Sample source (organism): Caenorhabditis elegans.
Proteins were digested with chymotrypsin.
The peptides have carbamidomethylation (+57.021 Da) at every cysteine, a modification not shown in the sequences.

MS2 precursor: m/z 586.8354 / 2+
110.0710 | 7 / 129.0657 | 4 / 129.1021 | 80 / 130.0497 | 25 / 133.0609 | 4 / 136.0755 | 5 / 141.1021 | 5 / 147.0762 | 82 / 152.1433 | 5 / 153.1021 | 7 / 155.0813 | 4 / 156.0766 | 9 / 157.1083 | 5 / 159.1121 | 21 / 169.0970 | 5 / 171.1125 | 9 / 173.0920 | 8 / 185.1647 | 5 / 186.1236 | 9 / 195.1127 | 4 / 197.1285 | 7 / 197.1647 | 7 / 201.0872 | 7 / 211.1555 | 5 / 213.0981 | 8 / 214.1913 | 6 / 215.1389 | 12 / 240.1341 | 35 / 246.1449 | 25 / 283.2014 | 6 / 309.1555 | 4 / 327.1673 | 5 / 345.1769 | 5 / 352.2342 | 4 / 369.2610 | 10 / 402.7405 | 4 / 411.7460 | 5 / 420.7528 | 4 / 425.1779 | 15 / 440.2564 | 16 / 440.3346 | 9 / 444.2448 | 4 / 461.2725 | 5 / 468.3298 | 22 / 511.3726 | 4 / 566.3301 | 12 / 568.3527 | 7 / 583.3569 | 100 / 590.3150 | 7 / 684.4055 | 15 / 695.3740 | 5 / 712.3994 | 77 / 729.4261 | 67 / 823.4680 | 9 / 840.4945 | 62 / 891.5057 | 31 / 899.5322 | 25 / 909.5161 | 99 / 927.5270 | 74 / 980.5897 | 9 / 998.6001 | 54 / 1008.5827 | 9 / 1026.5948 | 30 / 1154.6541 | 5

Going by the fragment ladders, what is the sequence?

Neutral precursor mass: 1171.656 Da, from m/z 586.8354 at charge 2+.

y series read C-terminus first; origin at water plus a proton (19.018):
y1 147.0762: +128.0584 = Q
y2 246.1449: +99.0687 = V
y4 461.2725: +215.1276 = possibly K + S (order not shown)
y5 590.3150: +129.0425 = E
Going from the last y ion to the whole peptide (MH+): 582.35 = an unread stretch

b ions in order from the N-terminus, measured from a proton (1.007):
b 369.2610: +368.2537 = an unread stretch
b 468.3298: +99.0688 = V
b 583.3569: +115.0271 = D
b 712.3994: +129.0425 = E
b 840.4945: +128.0951 = K
b 927.5270: +87.0325 = S
b 1026.5948: +99.0678 = V
Subtract the last b ion from the whole peptide (MH+, less water): 128.06 = Q

Together the steps give {368.2537}VDEKSVQ, with each open stretch written as its mass.

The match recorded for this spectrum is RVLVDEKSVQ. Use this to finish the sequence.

368.2537 Da is RVL, whose residues add up to 368.254.
Total: 1171.656 Da calculated, 1171.656 Da from the precursor.

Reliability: near certain, 99%
Ions assigned: 129.0657 y1-18 | 130.0497 y1-17 | 147.0762 y1 | 246.1449 y2 | 327.1673 int. EKS-18 | 345.1769 int. EKS | 352.2342 b3-17 | 369.2610 b3 | 411.7460 b7-18^2 | 420.7528 b7^2 | 440.3346 a4 | 444.2448 y4-17 | 461.2725 y4 | 468.3298 b4 | 566.3301 b5-17 | 583.3569 b5 | 590.3150 y5 | 684.4055 a6 | 695.3740 b6-17 | 712.3994 b6 | 823.4680 b7-17 | 840.4945 b7 | 899.5322 a8 | 909.5161 b8-18 | 927.5270 b8 | 998.6001 a9 | 1008.5827 b9-18 | 1026.5948 b9